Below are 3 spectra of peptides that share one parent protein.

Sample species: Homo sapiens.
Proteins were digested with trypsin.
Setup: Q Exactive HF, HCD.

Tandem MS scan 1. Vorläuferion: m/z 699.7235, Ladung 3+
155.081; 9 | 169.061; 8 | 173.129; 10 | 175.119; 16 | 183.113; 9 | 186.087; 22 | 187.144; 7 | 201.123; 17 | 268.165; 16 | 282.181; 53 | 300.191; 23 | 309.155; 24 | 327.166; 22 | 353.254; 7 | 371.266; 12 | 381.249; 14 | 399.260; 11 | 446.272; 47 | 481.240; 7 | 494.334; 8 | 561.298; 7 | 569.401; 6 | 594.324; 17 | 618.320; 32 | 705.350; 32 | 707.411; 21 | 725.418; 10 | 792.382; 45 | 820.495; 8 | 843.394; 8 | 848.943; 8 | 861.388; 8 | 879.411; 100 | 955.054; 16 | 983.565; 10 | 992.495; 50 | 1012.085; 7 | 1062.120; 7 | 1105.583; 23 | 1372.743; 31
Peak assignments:
* 175.12 = y1 +R
* 446.27 = y4 +GTL
* 561.30 = y5 +D
* 618.32 = y6 +G
* 705.35 = y7 +S
* 792.38 = y8 +S
* 879.41 = y9 +S
* 992.50 = y10 +L
* 1105.58 = y11 +L
* 1372.74 = y14 +PGL
* 201.12 = b2 +IS
* 300.19 = b3 +V
* 399.26 = b4 +V
* 725.42 = b7 +PTQ
* 183.11 = b2-H2O
* 282.18 = b3-H2O
* 381.25 = b4-H2O
* 707.41 = b7-H2O
* 173.13 = a2
* 371.27 = a4
* 155.08 = int(PG)
* 268.17 = int(PGL)
* 309.16 = int(PTQ-H2O)
* 327.17 = int(PTQ)
* 481.24 = int(PTQPG)
* 494.33 = int(PGLLL)
* 594.32 = int(PTQPGL)
Assignment: ISVVPTQPGLLLSSSGDGTLR, 99%

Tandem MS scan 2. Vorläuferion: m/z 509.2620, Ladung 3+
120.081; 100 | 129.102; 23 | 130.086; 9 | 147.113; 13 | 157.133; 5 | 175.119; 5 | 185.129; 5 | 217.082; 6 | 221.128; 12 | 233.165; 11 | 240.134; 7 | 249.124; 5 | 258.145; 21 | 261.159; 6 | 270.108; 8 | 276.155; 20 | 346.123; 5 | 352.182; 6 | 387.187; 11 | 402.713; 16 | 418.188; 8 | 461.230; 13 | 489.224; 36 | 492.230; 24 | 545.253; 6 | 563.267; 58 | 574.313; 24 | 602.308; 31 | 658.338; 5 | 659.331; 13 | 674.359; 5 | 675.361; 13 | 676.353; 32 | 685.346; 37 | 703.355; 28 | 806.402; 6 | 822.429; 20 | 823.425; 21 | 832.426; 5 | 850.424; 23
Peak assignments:
* 147.11 = y1 +K
* 276.16 = y2 +E
* 492.23 = y4 +SE
* 563.27 = y5 +A
* 676.35 = y6 +I
* 823.43 = y7 +F
* 418.19 = b3 +RC[Carbamidomethyl]T
* 489.22 = b4 +A
* 602.31 = b5 +L
* 703.36 = b6 +T
* 352.18 = b6^2+
* 850.42 = b7 +F
* 129.10 = y1-H2O
* 130.09 = y1-NH3
* 258.15 = y2-H2O
* 387.19 = y3-H2O
* 545.25 = y5-H2O
* 658.34 = y6-H2O
* 659.33 = y6-NH3
* 461.23 = a4
* 574.31 = a5
* 675.36 = a6
* 822.43 = a7
* 157.13 = int(AL-CO)
* 185.13 = int(AL)
* 217.08 = int(SE)
* 221.13 = int(TF-CO)
* 233.17 = int(FI-CO)
* 249.12 = int(TF)
* 261.16 = int(FI)
* 346.12 = int(SEE)
* 120.08 = F immonium
Assignment: RC[Carbamidomethyl]TALTFIASEEK, 99%

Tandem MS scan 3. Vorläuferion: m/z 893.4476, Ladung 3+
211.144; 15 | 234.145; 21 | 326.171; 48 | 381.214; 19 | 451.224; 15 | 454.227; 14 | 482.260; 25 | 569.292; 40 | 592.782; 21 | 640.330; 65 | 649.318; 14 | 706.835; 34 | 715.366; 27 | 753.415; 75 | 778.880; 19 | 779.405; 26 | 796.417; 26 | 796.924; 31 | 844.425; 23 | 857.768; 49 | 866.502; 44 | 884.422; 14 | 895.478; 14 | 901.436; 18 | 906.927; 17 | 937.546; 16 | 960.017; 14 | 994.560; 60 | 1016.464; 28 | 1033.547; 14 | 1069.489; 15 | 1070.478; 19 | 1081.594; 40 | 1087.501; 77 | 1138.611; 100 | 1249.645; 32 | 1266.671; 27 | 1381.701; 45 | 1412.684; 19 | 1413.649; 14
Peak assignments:
* 234.15 = y2 +SK
* 381.21 = y3 +F
* 482.26 = y4 +T
* 569.29 = y5 +S
* 640.33 = y6 +A
* 753.42 = y7 +L
* 866.50 = y8 +I
* 937.55 = y9 +A
* 994.56 = y10 +G
* 1081.59 = y11 +S
* 1138.61 = y12 +G
* 1266.67 = y13 +Q
* 1381.70 = y14 +D
* 796.42 = y16^2+ +PL
* 715.37 = b6
* 901.44 = b8 +GE
* 451.22 = b8^2+
* 1016.46 = b9 +D
* 1087.50 = b10 +A
* 592.78 = b11^2+ +P
* 649.32 = b12^2+ +L
* 1412.68 = b13 +D
* 706.84 = b13^2+
* 906.93 = b18^2+
* 1249.65 = y13-NH3
* 884.42 = b8-NH3
* 1069.49 = b10-H2O
* 1070.48 = b10-NH3
* 211.14 = int(PL)
* 326.17 = int(PLD)
* 454.23 = int(PLDQ)
* 796.92 = y16^2+ 13C
Assignment: KSQENKGEDAPLDQGSGAILASTFSK, 99%

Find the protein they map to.
tRNA (guanine-N(7)-)-methyltransferase non-catalytic subunit WDR4 (WDR4, P57081).

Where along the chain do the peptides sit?
KSQENKGEDAPLDQGSGAILASTFSK (46-71), RCTALTFIASEEK (104-116), ISVVPTQPGLLLSSSGDGTLR (194-214).

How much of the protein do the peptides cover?
Out of 412 residues, 60; that is 15%.